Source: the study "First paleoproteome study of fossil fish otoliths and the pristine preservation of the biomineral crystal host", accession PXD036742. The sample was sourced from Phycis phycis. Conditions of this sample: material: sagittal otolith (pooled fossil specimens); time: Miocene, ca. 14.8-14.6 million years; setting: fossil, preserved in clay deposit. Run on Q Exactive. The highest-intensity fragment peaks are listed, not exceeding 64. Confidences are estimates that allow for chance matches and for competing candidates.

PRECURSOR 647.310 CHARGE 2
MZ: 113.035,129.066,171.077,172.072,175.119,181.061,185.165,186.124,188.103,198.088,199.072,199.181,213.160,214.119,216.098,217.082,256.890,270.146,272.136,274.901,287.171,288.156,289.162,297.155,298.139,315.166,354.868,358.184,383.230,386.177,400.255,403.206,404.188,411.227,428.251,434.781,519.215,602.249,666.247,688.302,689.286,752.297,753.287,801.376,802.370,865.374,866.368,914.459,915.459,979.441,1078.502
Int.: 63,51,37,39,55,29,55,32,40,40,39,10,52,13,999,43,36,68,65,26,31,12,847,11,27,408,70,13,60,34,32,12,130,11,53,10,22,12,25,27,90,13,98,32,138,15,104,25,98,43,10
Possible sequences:
- TNVILSM[Oxidation]DN[Deamidated]NR (98%)
Modifications: oxidation on M7 and deamidation on N9; Formula: C51H88N16O21S; Calculated monoisotopic mass: 1292.6031 Da; Cleavages seen: 9 of 10
Peak labels: y1 = 175.119, y2 = 289.162, y3 = 404.188, y4 = 519.215, y5 = 666.247, y6 = 753.287, y7 = 866.368, y8 = 979.441, b2 = 216.098, b3 = 315.166, b4 = 428.251, y2-NH3 = 272.136, y3-H2O = 386.177, y5-CH4SO = 602.249, y6-CH4SO = 689.286, y7-CH4SO = 802.370, y8-CH4SO = 915.459, b2-H2O = 198.088, b2-NH3 = 199.072, b3-H2O = 297.155, b3-NH3 = 298.139, b4-NH3 = 411.227, a2 = 188.103, a3 = 287.171, a4 = 400.255, int(VI-CO) = 185.165, int(NV-CO) = 186.124, int(VI) = 213.160, int(NV) = 214.119